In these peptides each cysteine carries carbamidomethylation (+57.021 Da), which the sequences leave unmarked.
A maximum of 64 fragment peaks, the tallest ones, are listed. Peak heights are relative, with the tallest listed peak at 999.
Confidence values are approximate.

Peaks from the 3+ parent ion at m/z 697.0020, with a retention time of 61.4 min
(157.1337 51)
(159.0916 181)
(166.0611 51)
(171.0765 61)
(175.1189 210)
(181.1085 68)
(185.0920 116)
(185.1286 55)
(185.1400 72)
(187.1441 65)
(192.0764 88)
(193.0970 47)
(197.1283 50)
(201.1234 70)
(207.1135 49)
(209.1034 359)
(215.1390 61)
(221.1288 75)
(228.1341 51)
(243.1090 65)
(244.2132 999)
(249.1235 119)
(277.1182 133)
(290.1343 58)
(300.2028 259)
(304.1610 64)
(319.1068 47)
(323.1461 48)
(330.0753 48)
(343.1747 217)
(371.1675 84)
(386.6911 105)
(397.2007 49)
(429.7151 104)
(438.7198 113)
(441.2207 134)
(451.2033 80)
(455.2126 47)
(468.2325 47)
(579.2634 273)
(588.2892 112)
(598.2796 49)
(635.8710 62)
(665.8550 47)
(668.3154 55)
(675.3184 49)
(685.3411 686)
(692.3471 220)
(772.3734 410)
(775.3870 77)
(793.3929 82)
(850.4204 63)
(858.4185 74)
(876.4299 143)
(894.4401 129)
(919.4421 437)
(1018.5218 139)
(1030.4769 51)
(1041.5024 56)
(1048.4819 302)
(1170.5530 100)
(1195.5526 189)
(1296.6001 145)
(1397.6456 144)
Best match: AHNQQITTFEFSPFHER (0.99)
Formula: C94H133N27O28
Calculated monoisotopic mass: 2087.9813 Da
Error: +1.4 ppm
Explained intensity: 69%
Protein match: Coronin (EHI_122800, C4M5M6)
Location: 88-104
Taxon: Entamoeba histolytica
Residues the ladder does not order: A1-H2
What each peak is: y1 = 175.1189, a2 = 181.1085, SP internal = 185.0920, IT-CO internal = 187.1441, IT-H2O internal = 197.1283, b2 = 209.1034, IT internal = 215.1390, TF-CO internal = 221.1288, NQ internal = 243.1090, TF internal = 249.1235, FE internal = 277.1182, b5++ = 290.1343, y2 = 304.1610, b3 = 323.1461, y5++ = 343.1747, NQQ internal = 371.1675, y6++ = 386.6911, b7++ = 397.2007, b8-H2O++ = 438.7198, y3 = 441.2207, b4 = 451.2033, b5 = 579.2634, y4 = 588.2892, y9++ = 598.2796, y5-NH3 = 668.3154, b6-NH3 = 675.3184, y5 = 685.3411, b6 = 692.3471, y6 = 772.3734, b7-H2O = 775.3870, b7 = 793.3929, b8-H2O = 876.4299, b8 = 894.4401, y7 = 919.4421, y8-H2O = 1030.4769, b9 = 1041.5024, y8 = 1048.4819, b10 = 1170.5530, y9 = 1195.5526, y10 = 1296.6001, y11 = 1397.6456

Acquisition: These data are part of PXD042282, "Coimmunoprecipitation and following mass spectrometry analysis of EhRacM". The sample originates from Entamoeba histolytica HM-1:IMSS. The study asks which proteins bind the Rho small GTPase EhRacM, a negative regulator of macropinocytosis in Entamoeba histolytica. HA-tagged EhRacM and an empty HA vector (mock) were expressed in trophozoites, crosslinked, and immunoprecipitated with anti-HA. Three independent co-IP pairs were analysed by shotgun proteomics. The sample: strain: HM-1:IMSS; material: trophozoites; genotype: empty vector (pEhEx-HA mock); treatment: DSP crosslinking; medium: BIS medium; extract: anti-HA co-immunoprecipitation eluate. Enzyme: trypsin. Which instrument? Orbitrap Fusion Lumos.